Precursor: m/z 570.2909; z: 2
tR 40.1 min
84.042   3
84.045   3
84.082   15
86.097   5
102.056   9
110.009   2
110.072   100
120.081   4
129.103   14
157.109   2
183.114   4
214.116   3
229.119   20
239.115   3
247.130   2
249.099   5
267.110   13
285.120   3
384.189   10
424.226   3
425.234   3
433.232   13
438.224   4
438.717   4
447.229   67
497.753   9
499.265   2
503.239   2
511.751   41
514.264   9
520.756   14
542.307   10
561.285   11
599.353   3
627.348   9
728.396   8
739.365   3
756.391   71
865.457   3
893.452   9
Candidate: REVELEHEV
Match probability: 99%
Formula: C48H78N14O18 | Error: +4.7 ppm | Backbone bonds with an ion: 5 of 8 | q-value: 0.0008 | Protein's organism: Homo sapiens | Measured neutral mass: 1138.567 Da | Order not fixed by the main ion series: R1-E4
Fragment assignments:
84.045 → immonium E-H2O
86.097 → immonium L/I
102.056 → immonium E
110.072 → immonium H
229.119 → y2-H2O+
239.115 → EH-CO internal
247.130 → y2+
249.099 → EH-H2O internal
267.110 → EH internal
384.189 → y3+
438.224 → b7-H2O++
438.717 → b7-NH3++
447.229 → b7++
503.239 → b8-NH3++
511.751 → b8++
514.264 → b4+
561.285 → precursor-H2O++
599.353 → a5+
627.348 → b5+
728.396 → a6+
739.365 → b6-NH3+
756.391 → b6+
865.457 → a7+
893.452 → b7+

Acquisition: Sample from Homo sapiens. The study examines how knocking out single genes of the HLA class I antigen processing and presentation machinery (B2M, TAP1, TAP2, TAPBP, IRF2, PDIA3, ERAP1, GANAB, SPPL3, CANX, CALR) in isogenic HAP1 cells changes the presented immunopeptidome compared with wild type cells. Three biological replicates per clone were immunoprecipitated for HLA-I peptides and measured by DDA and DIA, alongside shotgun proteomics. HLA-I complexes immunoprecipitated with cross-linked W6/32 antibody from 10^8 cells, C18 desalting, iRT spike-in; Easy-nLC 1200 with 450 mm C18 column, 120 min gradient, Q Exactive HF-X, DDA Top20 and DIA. The sample: strain: HAP1; material: cultured cells; extract: HLA class I immunopeptides (W6/32 immunoprecipitation). Sample preparation did not include digestion with a protease. Fragmentation method: HCD.